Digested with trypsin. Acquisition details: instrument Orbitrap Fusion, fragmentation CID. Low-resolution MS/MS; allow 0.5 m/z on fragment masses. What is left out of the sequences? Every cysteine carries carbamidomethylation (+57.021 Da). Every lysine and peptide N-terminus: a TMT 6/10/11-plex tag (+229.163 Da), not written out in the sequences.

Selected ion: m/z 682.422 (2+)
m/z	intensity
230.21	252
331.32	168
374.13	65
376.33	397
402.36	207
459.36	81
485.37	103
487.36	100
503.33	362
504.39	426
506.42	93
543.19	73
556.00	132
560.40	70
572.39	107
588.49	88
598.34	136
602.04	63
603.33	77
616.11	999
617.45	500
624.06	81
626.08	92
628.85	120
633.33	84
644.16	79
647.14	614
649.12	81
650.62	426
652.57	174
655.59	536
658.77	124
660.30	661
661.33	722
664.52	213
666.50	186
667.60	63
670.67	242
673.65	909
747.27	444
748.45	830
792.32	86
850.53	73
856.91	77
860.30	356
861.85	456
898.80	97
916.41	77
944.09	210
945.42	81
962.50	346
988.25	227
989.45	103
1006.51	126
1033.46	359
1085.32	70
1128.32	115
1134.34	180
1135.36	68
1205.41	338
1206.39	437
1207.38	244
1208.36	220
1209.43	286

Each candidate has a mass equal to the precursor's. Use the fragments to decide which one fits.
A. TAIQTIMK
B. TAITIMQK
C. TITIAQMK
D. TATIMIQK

D, namely TATIMIQK. b and y ions matched to peaks: 6 for A, 10 for B, 5 for C and 14 for D.

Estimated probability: 0.99
What each peak is:
b1+: 331.32
a2+: 374.13
y1+: 376.33
b2+: 402.36
b3-H2O+: 485.37
b3+: 503.33
y2+: 504.39
b4-H2O+: 598.34
b4+: 616.11
y3+: 617.45
parent-H2O++: 673.65
b5+: 747.27
y4+: 748.45
b6+: 860.30
y6-NH3+: 945.42
y6+: 962.50
y7+: 1033.46